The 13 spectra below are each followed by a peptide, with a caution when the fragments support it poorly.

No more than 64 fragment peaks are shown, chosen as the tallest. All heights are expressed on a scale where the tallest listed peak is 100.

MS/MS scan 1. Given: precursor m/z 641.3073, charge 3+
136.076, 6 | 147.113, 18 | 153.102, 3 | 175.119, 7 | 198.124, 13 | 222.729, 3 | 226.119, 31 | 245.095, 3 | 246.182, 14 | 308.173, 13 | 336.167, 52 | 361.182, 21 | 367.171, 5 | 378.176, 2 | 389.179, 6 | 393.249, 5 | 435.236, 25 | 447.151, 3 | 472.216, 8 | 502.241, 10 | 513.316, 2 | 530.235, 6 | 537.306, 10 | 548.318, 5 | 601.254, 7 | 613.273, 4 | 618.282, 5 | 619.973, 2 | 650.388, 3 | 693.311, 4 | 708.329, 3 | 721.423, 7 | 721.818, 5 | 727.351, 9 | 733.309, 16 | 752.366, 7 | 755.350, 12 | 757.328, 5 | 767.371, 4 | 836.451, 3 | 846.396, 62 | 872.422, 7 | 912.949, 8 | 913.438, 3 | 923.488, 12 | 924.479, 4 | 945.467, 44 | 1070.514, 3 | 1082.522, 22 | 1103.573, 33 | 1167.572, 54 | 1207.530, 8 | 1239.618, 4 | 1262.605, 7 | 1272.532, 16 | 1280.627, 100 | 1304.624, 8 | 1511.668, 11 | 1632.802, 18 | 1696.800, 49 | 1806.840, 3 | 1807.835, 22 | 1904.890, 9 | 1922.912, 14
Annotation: -
Sequence: none found

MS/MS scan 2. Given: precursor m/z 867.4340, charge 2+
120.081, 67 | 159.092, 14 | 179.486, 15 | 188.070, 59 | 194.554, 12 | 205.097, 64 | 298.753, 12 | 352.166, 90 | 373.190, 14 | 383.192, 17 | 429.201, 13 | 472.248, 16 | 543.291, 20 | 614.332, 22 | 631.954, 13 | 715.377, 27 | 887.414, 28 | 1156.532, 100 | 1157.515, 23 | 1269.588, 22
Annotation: -
Sequence: no reliable match

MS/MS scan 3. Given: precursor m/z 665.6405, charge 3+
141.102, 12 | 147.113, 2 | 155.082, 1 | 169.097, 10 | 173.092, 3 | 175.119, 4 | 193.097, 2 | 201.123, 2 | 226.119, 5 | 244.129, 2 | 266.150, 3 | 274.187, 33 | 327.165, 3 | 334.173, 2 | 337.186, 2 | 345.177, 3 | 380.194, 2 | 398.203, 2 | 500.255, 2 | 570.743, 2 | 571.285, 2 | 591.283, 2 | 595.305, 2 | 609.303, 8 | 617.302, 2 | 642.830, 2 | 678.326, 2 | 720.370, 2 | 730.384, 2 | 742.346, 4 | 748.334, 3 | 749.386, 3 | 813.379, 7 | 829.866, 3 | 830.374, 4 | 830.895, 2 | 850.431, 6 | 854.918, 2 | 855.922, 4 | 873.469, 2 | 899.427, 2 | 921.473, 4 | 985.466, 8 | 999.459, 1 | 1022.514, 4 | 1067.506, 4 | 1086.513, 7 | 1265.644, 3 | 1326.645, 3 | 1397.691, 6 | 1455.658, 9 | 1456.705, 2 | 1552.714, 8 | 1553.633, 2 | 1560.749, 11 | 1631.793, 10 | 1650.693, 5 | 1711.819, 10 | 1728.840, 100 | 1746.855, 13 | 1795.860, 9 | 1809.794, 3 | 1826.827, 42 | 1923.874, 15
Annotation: -
Sequence: unassigned

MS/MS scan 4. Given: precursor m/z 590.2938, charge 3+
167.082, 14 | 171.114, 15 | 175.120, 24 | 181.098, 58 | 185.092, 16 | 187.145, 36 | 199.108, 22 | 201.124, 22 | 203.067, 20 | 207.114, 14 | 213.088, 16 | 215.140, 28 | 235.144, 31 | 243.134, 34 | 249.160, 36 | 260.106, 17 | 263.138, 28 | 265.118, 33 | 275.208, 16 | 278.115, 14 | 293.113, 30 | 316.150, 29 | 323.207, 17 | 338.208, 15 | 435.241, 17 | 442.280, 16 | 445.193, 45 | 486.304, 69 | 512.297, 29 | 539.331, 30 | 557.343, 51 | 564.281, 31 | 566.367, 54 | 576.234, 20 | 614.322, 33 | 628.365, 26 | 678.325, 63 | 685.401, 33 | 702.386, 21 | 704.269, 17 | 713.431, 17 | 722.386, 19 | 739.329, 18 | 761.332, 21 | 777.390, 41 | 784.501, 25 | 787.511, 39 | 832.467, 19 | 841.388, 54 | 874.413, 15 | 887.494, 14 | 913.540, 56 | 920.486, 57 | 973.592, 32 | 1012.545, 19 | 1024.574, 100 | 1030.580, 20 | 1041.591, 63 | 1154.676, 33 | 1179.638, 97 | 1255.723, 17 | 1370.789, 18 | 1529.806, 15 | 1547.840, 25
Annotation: -
Sequence: unassigned

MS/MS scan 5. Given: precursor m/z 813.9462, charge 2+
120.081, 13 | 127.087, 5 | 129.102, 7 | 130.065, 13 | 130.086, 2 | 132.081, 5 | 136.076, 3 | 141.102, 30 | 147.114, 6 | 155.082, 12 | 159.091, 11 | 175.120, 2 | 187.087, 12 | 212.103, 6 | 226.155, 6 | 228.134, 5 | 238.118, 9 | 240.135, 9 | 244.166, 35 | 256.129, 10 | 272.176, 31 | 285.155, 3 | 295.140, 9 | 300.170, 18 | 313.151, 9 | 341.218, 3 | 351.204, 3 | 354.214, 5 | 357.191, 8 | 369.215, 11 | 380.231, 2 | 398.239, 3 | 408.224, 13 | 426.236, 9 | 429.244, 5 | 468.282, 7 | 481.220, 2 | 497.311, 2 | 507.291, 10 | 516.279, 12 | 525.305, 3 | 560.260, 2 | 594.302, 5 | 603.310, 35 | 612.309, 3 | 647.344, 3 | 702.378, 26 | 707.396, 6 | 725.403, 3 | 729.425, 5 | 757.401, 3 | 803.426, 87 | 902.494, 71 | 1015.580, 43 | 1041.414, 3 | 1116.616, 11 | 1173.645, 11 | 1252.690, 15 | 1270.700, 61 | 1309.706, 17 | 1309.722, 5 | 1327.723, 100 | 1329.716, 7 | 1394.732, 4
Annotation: -
Sequence: unknown

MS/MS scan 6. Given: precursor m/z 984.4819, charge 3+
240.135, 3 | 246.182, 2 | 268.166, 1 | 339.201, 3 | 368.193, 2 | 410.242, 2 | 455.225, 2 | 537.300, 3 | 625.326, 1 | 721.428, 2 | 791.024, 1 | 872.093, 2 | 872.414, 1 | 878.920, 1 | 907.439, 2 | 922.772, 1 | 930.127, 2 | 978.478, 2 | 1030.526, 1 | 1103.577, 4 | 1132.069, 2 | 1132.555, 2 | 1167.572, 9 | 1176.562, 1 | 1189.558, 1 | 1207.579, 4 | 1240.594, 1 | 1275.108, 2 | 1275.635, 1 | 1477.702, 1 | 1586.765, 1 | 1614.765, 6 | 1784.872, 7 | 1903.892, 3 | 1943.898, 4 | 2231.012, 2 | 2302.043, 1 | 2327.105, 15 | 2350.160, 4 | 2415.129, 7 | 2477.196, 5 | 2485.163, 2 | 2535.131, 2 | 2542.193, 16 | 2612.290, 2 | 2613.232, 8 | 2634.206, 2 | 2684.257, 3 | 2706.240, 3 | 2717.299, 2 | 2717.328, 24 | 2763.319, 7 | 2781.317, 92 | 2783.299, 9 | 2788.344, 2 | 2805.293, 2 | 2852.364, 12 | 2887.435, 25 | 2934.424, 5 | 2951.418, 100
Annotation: -
Sequence: unknown

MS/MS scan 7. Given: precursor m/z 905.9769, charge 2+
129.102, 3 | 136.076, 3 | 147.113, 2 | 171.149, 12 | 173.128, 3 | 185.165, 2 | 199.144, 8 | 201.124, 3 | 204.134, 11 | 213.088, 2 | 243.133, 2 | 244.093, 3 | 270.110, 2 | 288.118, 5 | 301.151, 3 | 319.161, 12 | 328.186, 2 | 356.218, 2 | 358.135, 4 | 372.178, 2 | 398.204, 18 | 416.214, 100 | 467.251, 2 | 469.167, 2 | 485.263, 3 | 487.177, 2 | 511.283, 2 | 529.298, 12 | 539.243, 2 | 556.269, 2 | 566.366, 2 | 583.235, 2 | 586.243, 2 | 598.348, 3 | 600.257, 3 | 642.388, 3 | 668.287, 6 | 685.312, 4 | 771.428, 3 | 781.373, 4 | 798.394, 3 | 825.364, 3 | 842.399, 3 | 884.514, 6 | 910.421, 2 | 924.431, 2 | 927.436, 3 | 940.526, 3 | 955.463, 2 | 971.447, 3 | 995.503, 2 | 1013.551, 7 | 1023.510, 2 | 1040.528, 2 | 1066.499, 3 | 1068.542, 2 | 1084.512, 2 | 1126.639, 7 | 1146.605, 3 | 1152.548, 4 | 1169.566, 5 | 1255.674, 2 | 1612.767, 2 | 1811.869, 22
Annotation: -
Sequence: no confident match

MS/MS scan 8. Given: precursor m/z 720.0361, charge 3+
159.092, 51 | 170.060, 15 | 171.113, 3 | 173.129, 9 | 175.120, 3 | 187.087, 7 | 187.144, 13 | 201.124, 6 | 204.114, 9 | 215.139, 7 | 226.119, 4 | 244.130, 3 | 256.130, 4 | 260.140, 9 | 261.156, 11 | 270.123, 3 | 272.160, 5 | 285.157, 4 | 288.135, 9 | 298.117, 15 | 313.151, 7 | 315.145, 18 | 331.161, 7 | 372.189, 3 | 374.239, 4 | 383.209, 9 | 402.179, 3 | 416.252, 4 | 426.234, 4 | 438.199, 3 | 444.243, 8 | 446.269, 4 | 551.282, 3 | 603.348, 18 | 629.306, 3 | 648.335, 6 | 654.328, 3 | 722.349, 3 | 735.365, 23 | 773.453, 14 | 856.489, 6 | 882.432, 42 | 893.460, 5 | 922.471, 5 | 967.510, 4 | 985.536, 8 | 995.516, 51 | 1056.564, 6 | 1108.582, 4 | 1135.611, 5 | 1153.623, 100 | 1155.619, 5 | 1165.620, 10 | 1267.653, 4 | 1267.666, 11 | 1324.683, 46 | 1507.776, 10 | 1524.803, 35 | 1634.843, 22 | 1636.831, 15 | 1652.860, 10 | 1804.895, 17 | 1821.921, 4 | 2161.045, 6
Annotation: -
Sequence: no reliable match

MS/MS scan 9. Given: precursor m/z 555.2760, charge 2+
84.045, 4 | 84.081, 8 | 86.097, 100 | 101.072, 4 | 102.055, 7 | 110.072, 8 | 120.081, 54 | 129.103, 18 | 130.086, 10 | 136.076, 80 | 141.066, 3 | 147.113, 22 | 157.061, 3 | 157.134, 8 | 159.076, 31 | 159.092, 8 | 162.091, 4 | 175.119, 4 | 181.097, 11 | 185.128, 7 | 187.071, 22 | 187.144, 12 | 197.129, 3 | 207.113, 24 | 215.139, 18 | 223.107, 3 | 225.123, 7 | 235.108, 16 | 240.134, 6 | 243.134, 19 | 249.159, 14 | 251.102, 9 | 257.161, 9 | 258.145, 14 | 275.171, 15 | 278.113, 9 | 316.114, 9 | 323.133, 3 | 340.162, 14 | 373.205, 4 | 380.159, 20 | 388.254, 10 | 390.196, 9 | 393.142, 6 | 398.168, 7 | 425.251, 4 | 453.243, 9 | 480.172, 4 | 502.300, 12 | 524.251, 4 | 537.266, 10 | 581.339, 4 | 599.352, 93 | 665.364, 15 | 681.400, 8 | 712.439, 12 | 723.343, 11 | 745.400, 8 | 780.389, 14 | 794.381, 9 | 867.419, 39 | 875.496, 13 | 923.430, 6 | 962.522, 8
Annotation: -
Sequence: no reliable match

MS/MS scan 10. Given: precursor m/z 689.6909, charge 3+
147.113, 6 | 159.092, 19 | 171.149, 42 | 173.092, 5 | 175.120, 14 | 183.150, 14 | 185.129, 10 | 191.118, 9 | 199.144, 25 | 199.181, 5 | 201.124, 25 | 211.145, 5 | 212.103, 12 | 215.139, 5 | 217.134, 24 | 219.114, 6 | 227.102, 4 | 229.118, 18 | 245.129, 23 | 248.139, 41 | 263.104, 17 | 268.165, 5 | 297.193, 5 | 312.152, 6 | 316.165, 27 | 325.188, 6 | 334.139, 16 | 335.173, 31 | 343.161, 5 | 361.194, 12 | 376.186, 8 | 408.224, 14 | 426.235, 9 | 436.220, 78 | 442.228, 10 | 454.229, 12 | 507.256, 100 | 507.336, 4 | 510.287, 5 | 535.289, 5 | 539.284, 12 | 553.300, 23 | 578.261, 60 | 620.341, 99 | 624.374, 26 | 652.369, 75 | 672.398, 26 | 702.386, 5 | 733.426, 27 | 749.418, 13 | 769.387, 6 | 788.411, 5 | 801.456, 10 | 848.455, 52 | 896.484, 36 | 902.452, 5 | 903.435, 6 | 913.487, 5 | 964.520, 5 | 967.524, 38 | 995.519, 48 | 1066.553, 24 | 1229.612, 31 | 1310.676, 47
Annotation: -
Sequence: no reliable match

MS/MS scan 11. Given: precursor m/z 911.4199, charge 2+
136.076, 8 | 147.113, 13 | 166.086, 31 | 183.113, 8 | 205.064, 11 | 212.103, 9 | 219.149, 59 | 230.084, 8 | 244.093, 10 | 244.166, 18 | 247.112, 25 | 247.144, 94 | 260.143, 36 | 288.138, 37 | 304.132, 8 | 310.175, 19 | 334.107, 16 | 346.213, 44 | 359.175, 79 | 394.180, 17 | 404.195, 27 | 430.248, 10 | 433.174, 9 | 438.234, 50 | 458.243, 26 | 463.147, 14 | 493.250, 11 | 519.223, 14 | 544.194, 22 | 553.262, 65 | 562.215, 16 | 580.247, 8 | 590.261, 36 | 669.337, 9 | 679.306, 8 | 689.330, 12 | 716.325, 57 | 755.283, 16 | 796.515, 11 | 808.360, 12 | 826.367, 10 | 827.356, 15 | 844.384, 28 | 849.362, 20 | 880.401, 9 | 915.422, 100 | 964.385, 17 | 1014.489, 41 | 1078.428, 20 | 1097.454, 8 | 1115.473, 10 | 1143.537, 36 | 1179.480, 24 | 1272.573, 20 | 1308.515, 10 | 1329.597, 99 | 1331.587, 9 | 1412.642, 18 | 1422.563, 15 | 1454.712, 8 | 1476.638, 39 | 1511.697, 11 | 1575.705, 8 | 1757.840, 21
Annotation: -
Sequence: unidentified

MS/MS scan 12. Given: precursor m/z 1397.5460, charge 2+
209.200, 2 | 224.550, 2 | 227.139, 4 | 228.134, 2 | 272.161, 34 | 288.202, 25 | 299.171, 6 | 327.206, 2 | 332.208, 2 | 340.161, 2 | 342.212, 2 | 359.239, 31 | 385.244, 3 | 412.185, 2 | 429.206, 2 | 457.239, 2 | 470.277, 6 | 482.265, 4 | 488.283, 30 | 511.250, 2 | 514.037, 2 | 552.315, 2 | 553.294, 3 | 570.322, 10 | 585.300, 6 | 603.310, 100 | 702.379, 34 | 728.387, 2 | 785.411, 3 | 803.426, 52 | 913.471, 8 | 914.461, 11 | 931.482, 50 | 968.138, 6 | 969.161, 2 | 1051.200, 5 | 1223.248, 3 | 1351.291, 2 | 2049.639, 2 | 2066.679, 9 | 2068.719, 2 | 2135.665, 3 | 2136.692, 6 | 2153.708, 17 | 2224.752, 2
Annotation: -
Sequence: unidentified

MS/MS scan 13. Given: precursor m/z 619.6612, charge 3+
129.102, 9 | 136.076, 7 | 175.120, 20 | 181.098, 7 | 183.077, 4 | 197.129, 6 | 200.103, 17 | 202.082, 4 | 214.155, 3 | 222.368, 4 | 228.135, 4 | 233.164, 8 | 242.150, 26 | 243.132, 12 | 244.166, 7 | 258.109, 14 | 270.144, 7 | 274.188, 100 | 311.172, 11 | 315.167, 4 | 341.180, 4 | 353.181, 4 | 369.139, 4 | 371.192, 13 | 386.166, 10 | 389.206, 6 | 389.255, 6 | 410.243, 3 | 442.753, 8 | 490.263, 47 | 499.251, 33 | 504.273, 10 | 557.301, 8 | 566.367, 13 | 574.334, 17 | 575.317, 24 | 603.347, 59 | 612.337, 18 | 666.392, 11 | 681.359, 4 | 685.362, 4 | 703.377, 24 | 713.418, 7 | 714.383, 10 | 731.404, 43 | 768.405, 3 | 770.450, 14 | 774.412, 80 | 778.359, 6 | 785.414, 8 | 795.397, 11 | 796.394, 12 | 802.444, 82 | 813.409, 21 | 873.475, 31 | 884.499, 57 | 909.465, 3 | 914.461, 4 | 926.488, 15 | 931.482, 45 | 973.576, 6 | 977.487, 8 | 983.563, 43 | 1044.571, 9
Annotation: -
Sequence: not identified

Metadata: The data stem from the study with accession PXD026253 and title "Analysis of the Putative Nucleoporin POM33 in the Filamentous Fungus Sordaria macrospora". Species of origin: Sordaria macrospora. The study asks which proteins interact with the putative nucleoporin POM33 in Sordaria macrospora, and whether it anchors the STRIPAK complex. TagRFP-T pulldowns from a POM33-TagRFP-T complemented deletion strain were compared with a free TagRFP-T control strain, with three biological replicates in two independent experiments, followed by label-free quantification. Mycelium grown 3 d in liquid BMM; anti-TagRFP-T immunoprecipitation on Protein G Dynabeads; SDS-PAGE, lanes cut into 4 pieces, tryptic in-gel digestion, C18 StageTips; nanoLC C18 94 min gradient, Q Exactive HF, top10 HCD DDA; MaxQuant LFQ. Proteolysis was carried out with trypsin. Spectra were acquired on Q Exactive HF. Fragments with a clear isotope pattern were recalculated as singly charged ions.